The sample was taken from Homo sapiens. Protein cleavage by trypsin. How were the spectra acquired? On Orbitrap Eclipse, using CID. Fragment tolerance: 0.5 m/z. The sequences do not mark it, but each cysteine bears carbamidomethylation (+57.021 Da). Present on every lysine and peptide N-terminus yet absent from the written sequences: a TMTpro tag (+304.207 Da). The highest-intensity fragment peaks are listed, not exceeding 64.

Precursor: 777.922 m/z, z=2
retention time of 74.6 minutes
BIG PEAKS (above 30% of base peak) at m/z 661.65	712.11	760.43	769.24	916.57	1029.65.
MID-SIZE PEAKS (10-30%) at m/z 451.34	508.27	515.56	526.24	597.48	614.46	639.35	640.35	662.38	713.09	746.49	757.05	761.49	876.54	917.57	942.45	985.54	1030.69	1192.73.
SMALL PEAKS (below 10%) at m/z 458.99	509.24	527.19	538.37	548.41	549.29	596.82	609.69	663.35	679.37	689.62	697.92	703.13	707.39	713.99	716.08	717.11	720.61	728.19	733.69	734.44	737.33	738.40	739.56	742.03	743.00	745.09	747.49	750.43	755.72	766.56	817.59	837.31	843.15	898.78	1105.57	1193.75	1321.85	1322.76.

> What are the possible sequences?
QELAAVIYETN (firm)

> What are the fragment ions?
526.24 [y4] | 639.35 [y5] | 746.49 [b4] | 817.59 [b5] | 916.57 [b6] | 1029.65 [b7] | 1192.73 [b8] | 1321.85 [b9] | 508.27 [y4-H2O] | 1105.57 [y10-NH3] | 769.24 [precursor-H2O 2+] | 527.19 [y4 13C] | 640.35 [y5 13C] | 747.49 [b4 13C] | 917.57 [b6 13C] | 1030.69 [b7 13C] | 1193.75 [b8 13C]

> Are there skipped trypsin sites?
No, none.

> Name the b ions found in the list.
b4, b5, b6, b7, b8 and b9.

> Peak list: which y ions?
y4 and y5.

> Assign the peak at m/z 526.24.
The peak at m/z 526.24 belongs to y4, i.e. the last 4 residues (YETN), charge 1+.